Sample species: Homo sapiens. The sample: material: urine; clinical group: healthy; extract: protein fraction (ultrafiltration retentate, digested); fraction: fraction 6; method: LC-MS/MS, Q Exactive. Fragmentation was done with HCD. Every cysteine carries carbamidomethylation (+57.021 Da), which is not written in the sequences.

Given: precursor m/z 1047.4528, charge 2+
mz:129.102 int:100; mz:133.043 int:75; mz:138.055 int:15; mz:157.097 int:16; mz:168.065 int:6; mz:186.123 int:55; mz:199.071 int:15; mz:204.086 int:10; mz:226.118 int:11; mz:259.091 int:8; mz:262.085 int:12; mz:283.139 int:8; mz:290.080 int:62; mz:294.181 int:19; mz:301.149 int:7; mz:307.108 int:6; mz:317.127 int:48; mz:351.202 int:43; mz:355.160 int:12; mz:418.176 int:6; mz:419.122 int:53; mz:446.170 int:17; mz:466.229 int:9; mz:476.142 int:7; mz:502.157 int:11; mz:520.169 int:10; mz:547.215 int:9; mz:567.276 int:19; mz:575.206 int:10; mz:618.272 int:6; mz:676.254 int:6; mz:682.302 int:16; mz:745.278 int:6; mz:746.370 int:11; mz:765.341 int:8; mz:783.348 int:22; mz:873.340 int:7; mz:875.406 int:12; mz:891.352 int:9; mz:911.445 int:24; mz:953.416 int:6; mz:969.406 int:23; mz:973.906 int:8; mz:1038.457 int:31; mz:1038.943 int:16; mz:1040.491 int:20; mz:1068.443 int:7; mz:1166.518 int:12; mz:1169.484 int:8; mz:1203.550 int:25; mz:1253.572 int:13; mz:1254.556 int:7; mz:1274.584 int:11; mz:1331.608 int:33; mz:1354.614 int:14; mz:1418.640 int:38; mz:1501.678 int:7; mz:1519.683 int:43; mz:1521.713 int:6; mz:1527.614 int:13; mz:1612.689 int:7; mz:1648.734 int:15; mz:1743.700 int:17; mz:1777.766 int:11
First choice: GVCEETSGAYEKTDTDGKF
How sure: 99%
Other contenders: none close
Modified residues: only the fixed ones | Formula: C87H132N22O36S | Precursor mass error: +0.7 ppm | Intensity explained: 79% | From protein: Protein AMBP (AMBP, P02760) | Protein's organism: Homo sapiens
Annotated peaks:
mz:129.102 int:100 (a2); mz:133.043 int:75 (imm C(cam)); mz:138.055 int:15 (?); mz:157.097 int:16 (b2); mz:168.065 int:6 (?); mz:186.123 int:55 (int(GK)); mz:199.071 int:15 (?); mz:204.086 int:10 (?); mz:226.118 int:11 (?); mz:259.091 int:8 (int(EE)); mz:262.085 int:12 (int(CE-28)); mz:283.139 int:8 (?); mz:290.080 int:62 (int(CE)); mz:294.181 int:19 (y2); mz:301.149 int:7 (int(DGK)); mz:307.108 int:6 (?); mz:317.127 int:48 (b3); mz:351.202 int:43 (y3); mz:355.160 int:12 (?); mz:418.176 int:6 (a4); mz:419.122 int:53 (int(CEE)); mz:446.170 int:17 (b4); mz:466.229 int:9 (y4); mz:476.142 int:7 (?); mz:502.157 int:11 (?); mz:520.169 int:10 (int(CEET)); mz:547.215 int:9 (a5); mz:567.276 int:19 (y5); mz:575.206 int:10 (b5); mz:618.272 int:6 (?); mz:676.254 int:6 (b6); mz:682.302 int:16 (y6); mz:745.278 int:6 (b7-18); mz:746.370 int:11 (?); mz:765.341 int:8 (y7-18); mz:783.348 int:22 (y7); mz:873.340 int:7 (b9-18); mz:875.406 int:12 (?); mz:891.352 int:9 (b9); mz:911.445 int:24 (y8); mz:953.416 int:6 (?); mz:969.406 int:23 (y17^2); mz:973.906 int:8 (?); mz:1038.457 int:31 (?); mz:1038.943 int:16 (parent-17^2); mz:1040.491 int:20 (y9); mz:1068.443 int:7 (?); mz:1166.518 int:12 (?); mz:1169.484 int:8 (?); mz:1203.550 int:25 (y10); mz:1253.572 int:13 (?); mz:1254.556 int:7 (?); mz:1274.584 int:11 (y11); mz:1331.608 int:33 (y12); mz:1354.614 int:14 (?); mz:1418.640 int:38 (y13); mz:1501.678 int:7 (y14-18); mz:1519.683 int:43 (y14); mz:1521.713 int:6 (?); mz:1527.614 int:13 (b14); mz:1612.689 int:7 (?); mz:1648.734 int:15 (y15); mz:1743.700 int:17 (b16); mz:1777.766 int:11 (y16)